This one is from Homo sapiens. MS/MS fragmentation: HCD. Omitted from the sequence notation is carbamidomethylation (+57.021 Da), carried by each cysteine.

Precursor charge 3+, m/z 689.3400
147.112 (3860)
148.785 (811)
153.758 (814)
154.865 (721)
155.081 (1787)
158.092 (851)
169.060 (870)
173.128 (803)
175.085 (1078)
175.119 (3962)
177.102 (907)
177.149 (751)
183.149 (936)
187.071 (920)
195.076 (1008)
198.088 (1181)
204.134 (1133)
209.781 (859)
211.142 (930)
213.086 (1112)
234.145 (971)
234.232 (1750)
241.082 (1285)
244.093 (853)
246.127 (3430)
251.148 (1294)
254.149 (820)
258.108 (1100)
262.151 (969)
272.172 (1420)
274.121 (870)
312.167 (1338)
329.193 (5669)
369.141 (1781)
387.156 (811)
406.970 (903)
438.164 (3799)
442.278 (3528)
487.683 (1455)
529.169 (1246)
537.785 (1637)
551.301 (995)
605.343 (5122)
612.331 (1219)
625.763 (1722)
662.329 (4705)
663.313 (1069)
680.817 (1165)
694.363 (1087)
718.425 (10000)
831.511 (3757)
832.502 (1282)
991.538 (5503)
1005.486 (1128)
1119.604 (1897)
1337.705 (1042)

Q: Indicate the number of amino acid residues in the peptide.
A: 16 residues long.

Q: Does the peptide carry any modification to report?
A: Affirmative: oxidation on M3.

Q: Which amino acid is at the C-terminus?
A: R = arginine.

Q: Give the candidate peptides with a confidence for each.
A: EKM(+15.99)QREEQCILYLGPR (90%)

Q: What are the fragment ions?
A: 155.08 (internal-GP), 158.09 (y1-NH3), 175.12 (y1), 246.13 (internal-CI-CO), 258.11 (internal-EQ), 272.17 (y2), 274.12 (internal-CI), 312.17 (y3-NH3), 329.19 (y3), 442.28 (y4), 605.34 (y5), 718.43 (y6), 831.51 (y7), 991.54 (y8), 1119.60 (y9)

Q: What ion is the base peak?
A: The peak at m/z 718.425 is the ion y6, which here means the last 6 residues (LYLGPR), charge 1+.

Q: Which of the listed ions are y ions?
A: y1, y2, y3, y4, y5, y6, y7, y8 and y9.

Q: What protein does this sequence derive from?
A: Peptidyl-prolyl cis-trans isomerase FKBP5 (FKBP5, Q13451), residues 207 to 222.

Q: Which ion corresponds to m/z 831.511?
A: m/z 831.511 is identified as y7, representing the last 7 residues (ILYLGPR), charge 1+.